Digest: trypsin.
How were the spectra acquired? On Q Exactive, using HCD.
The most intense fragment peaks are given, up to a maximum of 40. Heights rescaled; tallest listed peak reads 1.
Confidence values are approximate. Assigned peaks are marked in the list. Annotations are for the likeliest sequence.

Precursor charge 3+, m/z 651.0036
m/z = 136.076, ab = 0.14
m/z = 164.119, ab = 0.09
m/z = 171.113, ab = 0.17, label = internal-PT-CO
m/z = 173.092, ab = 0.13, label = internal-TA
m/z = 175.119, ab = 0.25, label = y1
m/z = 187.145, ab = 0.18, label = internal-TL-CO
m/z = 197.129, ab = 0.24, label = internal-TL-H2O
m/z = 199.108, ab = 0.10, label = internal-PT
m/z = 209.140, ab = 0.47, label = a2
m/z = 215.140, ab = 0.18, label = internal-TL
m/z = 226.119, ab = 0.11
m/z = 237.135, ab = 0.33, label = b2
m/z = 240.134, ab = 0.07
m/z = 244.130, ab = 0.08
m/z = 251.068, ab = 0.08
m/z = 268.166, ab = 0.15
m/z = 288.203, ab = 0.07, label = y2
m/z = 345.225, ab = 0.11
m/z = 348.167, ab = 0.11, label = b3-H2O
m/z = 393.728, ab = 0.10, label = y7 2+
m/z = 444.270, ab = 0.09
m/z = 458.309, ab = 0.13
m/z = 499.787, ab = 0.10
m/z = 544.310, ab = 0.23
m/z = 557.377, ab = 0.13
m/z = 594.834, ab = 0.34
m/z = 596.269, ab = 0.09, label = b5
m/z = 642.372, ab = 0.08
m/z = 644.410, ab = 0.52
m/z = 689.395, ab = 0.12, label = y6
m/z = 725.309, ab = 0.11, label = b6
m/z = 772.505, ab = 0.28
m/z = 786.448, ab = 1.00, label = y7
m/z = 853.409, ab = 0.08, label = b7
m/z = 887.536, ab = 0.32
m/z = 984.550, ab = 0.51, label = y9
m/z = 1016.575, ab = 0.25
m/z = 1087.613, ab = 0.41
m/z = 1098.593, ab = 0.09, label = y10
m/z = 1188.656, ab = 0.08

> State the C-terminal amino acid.
Arginine, written R.

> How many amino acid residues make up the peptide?
17 residues long.

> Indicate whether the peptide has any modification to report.
No, there is none to report.

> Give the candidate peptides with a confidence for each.
HVETEEKNPTPTAQTLR
ID confidence: near certain

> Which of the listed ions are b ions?
b2, b5, b6 and b7.

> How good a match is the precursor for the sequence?
The mass error is +4.3 ppm, as the calculated m/z is 651.0008.

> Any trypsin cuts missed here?
Cleavage did not occur after K7; the total is 1.